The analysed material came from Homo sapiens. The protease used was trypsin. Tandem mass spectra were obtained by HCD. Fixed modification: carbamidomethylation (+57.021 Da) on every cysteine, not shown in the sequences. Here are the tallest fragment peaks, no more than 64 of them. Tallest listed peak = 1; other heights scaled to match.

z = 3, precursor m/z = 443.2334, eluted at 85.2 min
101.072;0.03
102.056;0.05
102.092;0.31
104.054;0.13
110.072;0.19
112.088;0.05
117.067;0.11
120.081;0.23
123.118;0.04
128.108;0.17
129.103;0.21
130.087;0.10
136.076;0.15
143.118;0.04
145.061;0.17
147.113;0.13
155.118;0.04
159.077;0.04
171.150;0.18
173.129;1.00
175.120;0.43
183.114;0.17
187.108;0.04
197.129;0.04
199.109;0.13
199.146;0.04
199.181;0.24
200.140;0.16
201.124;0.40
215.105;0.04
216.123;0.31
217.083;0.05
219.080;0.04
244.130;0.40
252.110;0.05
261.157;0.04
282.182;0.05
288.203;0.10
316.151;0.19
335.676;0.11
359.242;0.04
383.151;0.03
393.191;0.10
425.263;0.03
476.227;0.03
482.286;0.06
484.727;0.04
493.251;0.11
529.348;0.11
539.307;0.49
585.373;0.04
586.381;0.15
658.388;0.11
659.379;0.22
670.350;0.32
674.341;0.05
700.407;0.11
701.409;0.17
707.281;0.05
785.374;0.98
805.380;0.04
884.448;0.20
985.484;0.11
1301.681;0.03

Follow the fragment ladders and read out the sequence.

The precursor, m/z 443.2334 with charge state 3+, has neutral mass 1326.678 Da.

Take water plus a proton (19.018) as the start and read the y series from the C-terminus:
y1 175.120: +156.102 = R
y2 288.203: +113.083 = L/I
y3 425.263: +137.060 = H
y4 482.286: +57.023 = G
y5 539.307: +57.021 = G
y6 670.350: +131.043 = M
y7 785.374: +115.024 = D
y8 884.448: +99.074 = V
y9 985.484: +101.036 = T
From the last y ion up to MH+: 342.20 = an open gap

b ladder, starting at 1.007 for a proton, read from the N-terminus:
b2 145.061: +144.054 = a gap (could be G + S, in either order)
b3 244.130: +99.069 = V

From b 244.130, y 985.484 and the neutral mass: 99.08 = V

So far the sequence reads [gap 144.054]VVTVDMGGHLR, with masses in place of the unread parts. Each L may be isoleucine.

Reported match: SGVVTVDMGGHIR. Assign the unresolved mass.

SG weighs 144.053, for the gap of 144.054.
Whole peptide: calculated 1326.671 Da, measured 1326.678.

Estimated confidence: 0.99
Assignments: 104.054 imm M, 110.072 imm H, 112.088 imm R-NH3, 117.067 a2, 145.061 b2, 171.150 internal-VV-CO, 173.129 internal-VT-CO, 175.120 y1, 183.114 internal-VT-H2O, 187.108 internal-VD-CO, 199.146 internal-VV, 201.124 internal-VT, 215.105 internal-VD, 244.130 b3, 252.110 internal-GGH, 288.203 y2, 316.151 internal-TVD, 335.676 y6^2, 383.151 internal-MGGH, 393.191 y7^2, 425.263 y3, 482.286 y4, 493.251 y9^2, 539.307 y5, 670.350 y6, 785.374 y7, 884.448 y8, 985.484 y9